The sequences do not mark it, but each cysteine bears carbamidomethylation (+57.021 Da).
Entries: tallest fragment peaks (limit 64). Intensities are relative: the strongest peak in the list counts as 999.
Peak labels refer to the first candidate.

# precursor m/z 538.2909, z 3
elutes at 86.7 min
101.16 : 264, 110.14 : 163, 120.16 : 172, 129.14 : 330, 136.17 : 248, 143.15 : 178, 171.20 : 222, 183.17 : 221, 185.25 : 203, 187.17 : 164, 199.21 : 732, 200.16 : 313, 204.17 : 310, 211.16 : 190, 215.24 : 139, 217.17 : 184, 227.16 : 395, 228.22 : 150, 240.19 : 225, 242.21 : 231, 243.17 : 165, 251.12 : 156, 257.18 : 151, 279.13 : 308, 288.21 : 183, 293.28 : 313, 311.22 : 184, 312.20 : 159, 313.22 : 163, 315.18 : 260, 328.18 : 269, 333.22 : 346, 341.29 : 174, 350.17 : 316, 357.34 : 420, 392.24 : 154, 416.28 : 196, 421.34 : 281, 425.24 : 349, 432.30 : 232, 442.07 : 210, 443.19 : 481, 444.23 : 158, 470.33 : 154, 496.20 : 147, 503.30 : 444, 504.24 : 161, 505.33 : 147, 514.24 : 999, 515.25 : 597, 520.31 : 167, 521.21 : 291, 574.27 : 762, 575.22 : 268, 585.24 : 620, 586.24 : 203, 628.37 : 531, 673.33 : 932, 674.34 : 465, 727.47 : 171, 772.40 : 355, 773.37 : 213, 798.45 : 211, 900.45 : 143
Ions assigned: y1-18 (129.14) | a2 (199.21) | y2 (204.17) | b2 (227.16) | y3-18 (315.18) | b3 (328.18) | y3 (333.22) | b8^2 (421.34) | b4-18 (425.24) | y4 (432.30) | b4 (443.19) | b4 iso1 (444.23) | b5-18 (496.20) | y5 (503.30) | y5 iso1 (504.24) | b5 (514.24) | b10^2 (520.31) | y6 (574.27) | y6 iso1 (575.22) | b6 (585.24) | b6 iso1 (586.24) | y7 (673.33) | y7 iso1 (674.34) | y8 (772.40) | y8 iso1 (773.37) | y9 (900.45)
Candidate peptides:
- [Delta:H(2)C(2)]-SLTDAAQQVVAAVEGK (prob. 0.90)
Theoretical neutral mass: 1611.8468 Da
Bonds covered: 13 of 15
Observed mass: 1611.851 Da
Stretches of unproven order: S1-L2, G15-K16

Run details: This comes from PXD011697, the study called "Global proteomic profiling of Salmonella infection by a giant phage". The sample comes from Salmonella phage SPN3US. Experimental condition: material: cells; medium: M9CA medium with glucose. The sample was digested using trypsin. Spectra were acquired on Orbitrap Fusion Lumos. The fragment scans are low resolution (about ±0.5 m/z).